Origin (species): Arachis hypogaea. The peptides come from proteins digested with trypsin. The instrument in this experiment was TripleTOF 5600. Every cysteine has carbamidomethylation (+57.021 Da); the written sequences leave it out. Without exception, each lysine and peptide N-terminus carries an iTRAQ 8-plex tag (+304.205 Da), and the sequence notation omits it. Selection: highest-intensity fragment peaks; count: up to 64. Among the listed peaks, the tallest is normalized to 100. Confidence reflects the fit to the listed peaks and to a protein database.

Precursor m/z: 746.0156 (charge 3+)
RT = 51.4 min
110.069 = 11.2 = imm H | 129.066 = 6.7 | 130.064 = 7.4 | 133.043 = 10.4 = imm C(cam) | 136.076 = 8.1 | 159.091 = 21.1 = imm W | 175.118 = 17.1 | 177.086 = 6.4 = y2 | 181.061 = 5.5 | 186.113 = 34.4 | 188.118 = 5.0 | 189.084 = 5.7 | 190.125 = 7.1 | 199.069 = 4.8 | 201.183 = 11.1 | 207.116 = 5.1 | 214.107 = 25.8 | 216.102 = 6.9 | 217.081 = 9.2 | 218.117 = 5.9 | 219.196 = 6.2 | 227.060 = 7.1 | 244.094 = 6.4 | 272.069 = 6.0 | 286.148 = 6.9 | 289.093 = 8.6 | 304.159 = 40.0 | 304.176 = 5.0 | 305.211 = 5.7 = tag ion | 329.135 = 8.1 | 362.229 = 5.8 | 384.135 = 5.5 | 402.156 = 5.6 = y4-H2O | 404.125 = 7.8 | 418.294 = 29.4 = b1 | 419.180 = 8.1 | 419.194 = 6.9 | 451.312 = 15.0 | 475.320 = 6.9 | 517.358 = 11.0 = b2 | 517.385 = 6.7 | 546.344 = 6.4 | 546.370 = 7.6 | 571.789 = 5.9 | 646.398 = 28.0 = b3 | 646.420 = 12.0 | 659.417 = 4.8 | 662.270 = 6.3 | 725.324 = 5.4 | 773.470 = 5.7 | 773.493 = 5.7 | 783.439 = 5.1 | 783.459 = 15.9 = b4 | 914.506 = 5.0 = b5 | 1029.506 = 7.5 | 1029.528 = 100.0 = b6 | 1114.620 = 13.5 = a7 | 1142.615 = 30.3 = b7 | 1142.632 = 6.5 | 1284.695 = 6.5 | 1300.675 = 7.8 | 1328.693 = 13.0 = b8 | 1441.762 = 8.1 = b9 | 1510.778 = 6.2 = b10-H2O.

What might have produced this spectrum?
IVEHMDLWLSQCQDTG
Assignment confidence: confident

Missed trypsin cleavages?
Missed cleavages: none.

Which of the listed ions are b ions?
b1, b2, b3, b4, b5, b6, b7, b8 and b9.

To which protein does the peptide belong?
Serine protease (Ahy_B09g099666, A0A444XVD8), residues 512 to 527; number of other genes with the same peptide: 2.

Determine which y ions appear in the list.
y2.